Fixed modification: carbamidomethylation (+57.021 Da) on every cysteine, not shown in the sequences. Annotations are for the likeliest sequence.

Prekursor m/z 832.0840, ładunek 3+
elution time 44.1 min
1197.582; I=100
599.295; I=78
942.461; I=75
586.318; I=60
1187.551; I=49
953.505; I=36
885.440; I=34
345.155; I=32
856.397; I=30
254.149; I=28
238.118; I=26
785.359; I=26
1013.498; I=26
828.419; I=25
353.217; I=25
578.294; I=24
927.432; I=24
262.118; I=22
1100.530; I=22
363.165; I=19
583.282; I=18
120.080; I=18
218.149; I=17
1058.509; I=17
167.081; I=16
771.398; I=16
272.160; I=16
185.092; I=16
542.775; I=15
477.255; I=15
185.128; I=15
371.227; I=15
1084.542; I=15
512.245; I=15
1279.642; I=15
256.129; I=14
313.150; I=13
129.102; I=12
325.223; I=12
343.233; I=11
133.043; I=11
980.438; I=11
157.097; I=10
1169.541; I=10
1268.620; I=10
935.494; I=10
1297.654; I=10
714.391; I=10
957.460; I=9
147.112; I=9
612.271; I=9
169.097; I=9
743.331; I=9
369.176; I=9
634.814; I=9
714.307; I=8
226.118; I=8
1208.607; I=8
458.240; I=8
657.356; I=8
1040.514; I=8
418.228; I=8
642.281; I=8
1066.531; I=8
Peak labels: y1 147.112, y2 218.149, y4 418.228, y6 586.318, y7 657.356, y9 771.398, y10 828.419, y11 885.440, y12 942.461, y13 1013.498, y14 1100.530, y15 1197.582, y15^2 599.295, y16 1268.620, y16^2 634.814, b2 185.128, b3 272.160, b4 371.227, b12 953.505, b13 1084.542, b16 1297.654, y1-18 129.102, b3-18 254.149, b4-18 353.217, b12-18 935.494, b13-18 1066.531, b15-18 1208.607, b16-18 1279.642, a4 343.233, internal GV 157.097, internal PS-18 167.081, internal AP 169.097, internal PS 185.092, internal GAP 226.118, internal APS-18 238.118, internal APS 256.129, internal PSAG 313.150, internal PAAE 369.176
First choice: LASVPSGGGGVAMAAAPSAGGGGGAPAAEAK 99%
Modified residues: none
Mass error: +0.8 ppm
Source protein: (rape) hypothetical protein (DARMORV10_A07P18340.1, A0A816YQJ6)
Position in protein: 62-92

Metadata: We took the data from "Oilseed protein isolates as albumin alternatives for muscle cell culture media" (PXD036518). The sample: organism: Brassica napus; material: rapeseed protein isolate; extract: alkaline extraction, acid precipitation, soluble at pH 7.2, ultrafiltration 3 kDa. The proteins had been digested by trypsin. Data were collected with HCD fragmentation on Orbitrap Exploris 480.